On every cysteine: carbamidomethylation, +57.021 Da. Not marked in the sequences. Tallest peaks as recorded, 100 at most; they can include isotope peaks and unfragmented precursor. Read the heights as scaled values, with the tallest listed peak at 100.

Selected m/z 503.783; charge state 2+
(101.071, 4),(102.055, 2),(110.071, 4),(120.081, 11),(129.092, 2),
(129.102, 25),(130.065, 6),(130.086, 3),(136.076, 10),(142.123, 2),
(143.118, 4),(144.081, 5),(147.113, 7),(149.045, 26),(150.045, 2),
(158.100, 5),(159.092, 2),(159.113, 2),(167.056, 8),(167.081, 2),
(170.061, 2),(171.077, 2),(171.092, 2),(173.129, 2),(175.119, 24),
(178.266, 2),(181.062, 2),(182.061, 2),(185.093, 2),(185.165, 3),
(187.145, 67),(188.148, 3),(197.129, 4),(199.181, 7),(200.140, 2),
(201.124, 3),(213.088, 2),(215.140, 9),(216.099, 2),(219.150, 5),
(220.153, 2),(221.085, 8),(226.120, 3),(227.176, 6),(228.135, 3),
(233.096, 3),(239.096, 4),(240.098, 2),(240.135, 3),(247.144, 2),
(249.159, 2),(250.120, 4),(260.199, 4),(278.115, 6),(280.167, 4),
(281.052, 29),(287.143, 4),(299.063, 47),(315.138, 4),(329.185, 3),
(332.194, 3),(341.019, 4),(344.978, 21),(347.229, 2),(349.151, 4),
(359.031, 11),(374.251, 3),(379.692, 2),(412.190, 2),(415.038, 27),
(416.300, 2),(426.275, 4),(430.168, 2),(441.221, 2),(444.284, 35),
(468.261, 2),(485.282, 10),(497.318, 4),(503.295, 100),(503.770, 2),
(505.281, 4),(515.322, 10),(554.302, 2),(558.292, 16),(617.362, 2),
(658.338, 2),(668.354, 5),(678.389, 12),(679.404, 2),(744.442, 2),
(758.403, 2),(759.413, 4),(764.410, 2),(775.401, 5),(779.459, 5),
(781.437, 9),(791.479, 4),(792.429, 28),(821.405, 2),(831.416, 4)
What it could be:
#1 TINYAPSLK (0.99)
PTMs: none | Intensity explained: 31% | Bond coverage: 7 of 8 | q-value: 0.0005 | Specificity: one end was not made by the enzyme
Fragment assignments: 129.102 y1-H2O, 130.086 y1-NH3, 136.076 Y immonium, 147.113 y1, 187.145 a2, 188.148 a2 isotope, 197.129 b2-H2O, 215.140 b2, 249.159 y5-H2O²⁺, 260.199 y2, 329.185 b3, 347.229 y3, 349.151 NYA internal, 426.275 y4-H2O, 444.284 y4, 497.318 y5-H2O, 515.322 y5, 678.389 y6, 775.401 y7-NH3, 792.429 y7

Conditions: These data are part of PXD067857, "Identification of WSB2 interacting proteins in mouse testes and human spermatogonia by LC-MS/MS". Species listed for the study: Homo sapiens and Mus musculus. The study identifies proteins interacting with WSB2 in mouse testes and in a human spermatogonia cell line. Lysates were immunoprecipitated with an anti-WSB2 antibody or control IgG and the co-precipitated proteins identified by label-free LC-MS/MS. Sample details: material: testis lysate; treatment: anti-WSB2 pull-down. Protein digestion was performed with trypsin. For these measurements the instrument was Orbitrap Fusion Lumos. The software merged each recognised isotope cluster into one peak at charge 1.